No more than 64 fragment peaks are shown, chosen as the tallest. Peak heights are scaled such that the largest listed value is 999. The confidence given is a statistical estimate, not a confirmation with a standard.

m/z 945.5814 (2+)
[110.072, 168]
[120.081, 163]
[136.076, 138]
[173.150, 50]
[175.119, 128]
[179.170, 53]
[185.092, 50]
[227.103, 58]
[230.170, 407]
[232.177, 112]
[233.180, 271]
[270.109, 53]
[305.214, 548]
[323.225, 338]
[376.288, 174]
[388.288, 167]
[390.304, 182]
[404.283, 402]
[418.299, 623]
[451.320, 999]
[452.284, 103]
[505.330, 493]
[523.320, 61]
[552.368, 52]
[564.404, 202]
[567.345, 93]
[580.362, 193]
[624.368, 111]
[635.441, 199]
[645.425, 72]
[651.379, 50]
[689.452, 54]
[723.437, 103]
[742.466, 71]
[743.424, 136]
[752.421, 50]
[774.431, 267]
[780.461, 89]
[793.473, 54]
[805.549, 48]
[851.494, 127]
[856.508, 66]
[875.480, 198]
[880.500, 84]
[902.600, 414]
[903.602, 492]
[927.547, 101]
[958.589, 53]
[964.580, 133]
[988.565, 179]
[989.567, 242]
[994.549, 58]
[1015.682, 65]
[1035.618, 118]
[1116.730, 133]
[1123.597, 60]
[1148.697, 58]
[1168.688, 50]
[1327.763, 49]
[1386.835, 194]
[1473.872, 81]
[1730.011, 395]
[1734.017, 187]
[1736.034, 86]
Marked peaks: y1 +K[TMTpro] = 451.32; y2 +L = 564.40; y3 +A = 635.44; y5 +GL = 805.55; y6 +P = 902.60; y7 +L = 1015.68; y8 +T = 1116.73; b1 +[TMTpro]-L = 418.30; b2 +S = 505.33; b5 +PGD = 774.43; b6 +T = 875.48; b7 +L = 988.57; a1 = 390.30; internal PGD = 270.11; internal PGLAL = 452.28; tag ion = 305.21
Rank 1: [TMTpro]-LSPGDTLPGLALK[TMTpro]
Chance of being right: 99%
Chemical formula: C74[13C]14H150N16[15N]4O24
Calculated mass: 1889.1483 Da
Intensity explained: 42%
Bond coverage: 9 of 12
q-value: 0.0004
Protein's organism: Python bivittatus
Observed mass: 1889.148 Da

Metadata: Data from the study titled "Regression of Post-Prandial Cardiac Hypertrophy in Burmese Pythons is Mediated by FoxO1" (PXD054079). Taxon: Python bivittatus. Sample conditions: material: heart ventricle tissue; mixed: pooled feeding timepoints (TMT multiplex). The protease used was trypsin. Tandem mass spectra were obtained on Q Exactive HF-X. Fragment peaks have been charge-reduced to 1+ wherever their charge could be determined.